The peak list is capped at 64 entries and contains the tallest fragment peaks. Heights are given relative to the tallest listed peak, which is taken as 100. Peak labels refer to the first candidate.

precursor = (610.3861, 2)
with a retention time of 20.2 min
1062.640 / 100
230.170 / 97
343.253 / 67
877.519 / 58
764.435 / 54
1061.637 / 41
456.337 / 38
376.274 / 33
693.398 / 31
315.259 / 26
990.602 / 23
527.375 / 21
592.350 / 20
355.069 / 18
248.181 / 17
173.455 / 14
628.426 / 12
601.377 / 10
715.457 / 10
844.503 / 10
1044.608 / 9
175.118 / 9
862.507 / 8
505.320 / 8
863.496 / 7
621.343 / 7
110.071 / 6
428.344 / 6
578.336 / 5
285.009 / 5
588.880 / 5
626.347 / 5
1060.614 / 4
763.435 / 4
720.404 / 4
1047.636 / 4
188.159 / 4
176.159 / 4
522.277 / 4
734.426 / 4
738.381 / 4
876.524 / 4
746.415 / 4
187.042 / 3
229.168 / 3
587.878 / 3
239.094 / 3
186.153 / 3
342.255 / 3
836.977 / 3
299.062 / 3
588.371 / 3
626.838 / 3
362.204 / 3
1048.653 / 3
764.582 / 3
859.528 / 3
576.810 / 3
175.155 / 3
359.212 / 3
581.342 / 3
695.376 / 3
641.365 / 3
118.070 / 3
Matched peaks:
- y1 +K[+229.1629], 376.274
- y2 +E, 505.320
- y3 +S, 592.350
- y4 +T, 693.398
- y5 +A, 764.435
- y6 +I, 877.519
- b1 +[+229.1629]-L, 343.253
- b2 +I, 456.337
- b3 +A, 527.375
- b4 +T, 628.426
- b5 +S, 715.457
- b6 +E, 844.503
- y5-H2O, 746.415
- a1, 315.259
- a2, 428.344
- parent-H2O^2, 601.377
- intact tag, 230.170
Peptide call: [+229.1629]-LIATSEK[+229.1629]
P(correct): 50%
Could also be: [+229.1629]-LLATSEK[+229.1629], 50%
The I/L forms fit the peaks equally well.
Observed mass: 1218.758 Da

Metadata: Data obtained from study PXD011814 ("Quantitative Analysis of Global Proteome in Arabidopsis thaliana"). Species sampled: Arabidopsis thaliana. Recorded for this sample: material: seedling. Digested with trypsin. Mass spectrometer: Q Exactive. Fragmentation method: HCD.